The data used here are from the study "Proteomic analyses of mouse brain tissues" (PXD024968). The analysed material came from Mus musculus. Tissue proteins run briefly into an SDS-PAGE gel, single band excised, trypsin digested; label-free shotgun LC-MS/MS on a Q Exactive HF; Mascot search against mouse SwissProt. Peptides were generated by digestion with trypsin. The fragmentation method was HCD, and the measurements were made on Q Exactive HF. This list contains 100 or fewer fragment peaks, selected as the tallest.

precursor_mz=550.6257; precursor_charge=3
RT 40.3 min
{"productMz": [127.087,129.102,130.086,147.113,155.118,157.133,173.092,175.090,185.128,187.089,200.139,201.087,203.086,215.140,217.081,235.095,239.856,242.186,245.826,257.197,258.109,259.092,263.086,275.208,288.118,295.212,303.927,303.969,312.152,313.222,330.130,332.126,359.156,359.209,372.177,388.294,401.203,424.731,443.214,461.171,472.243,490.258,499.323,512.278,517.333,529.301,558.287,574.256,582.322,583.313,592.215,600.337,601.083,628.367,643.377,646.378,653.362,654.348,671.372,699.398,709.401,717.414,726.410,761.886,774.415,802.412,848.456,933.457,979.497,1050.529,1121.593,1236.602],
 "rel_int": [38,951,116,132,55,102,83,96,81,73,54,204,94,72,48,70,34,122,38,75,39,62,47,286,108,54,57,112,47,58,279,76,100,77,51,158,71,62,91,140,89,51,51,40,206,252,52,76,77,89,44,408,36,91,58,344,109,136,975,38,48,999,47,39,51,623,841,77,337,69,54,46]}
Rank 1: KAITDAAMMAEELKK 0.99
Elemental formula: C70H124N18O23S2; Mass error: +1.5 ppm; Intensity explained: 91%; Precursor neutral mass: 1648.855 Da; Residues whose order the peaks leave open: K1-A2
Explained peaks:
  129.102 y1-H2O+
  130.086 y1-NH3+
  147.113 y1+
  157.133 AI-CO internal
  173.092 AE-CO internal
  175.090 AM-CO internal
  185.128 AI internal
  200.139 b2+
  201.087 AE internal
  203.086 AM internal
  215.140 IT internal
  217.081 TD internal
  235.095 MM-CO internal
  242.186 LK internal
  257.197 y2-H2O+
  258.109 DAA internal
  259.092 EE internal
  263.086 MM internal
  275.208 y2+
  288.118 TDA internal
  295.212 b3-H2O+
  313.222 b3+
  330.130 AEE internal
  332.126 MAE internal
  359.156 TDAA internal
  359.209 y6++
  372.177 EEL internal
  388.294 y3+
  401.203 AITD internal
  424.731 y7++
  443.214 AEEL internal
  461.171 MAEE internal
  490.258 y8++
  499.323 y4-H2O+
  512.278 b5-NH3+
  517.333 y4+
  529.301 b5+
  582.322 b6-H2O+
  583.313 b6-NH3+
  600.337 b6+
  628.367 y5-H2O+
  643.377 a7+
  646.378 y5+
  653.362 b7-H2O+
  654.348 b7-NH3+
  671.372 b7+
  699.398 y6-H2O+
  717.414 y6+
  774.415 a8+
  802.412 b8+
  848.456 y7+
  933.457 b9+
  979.497 y8+
  1050.529 y9+
  1236.602 y11+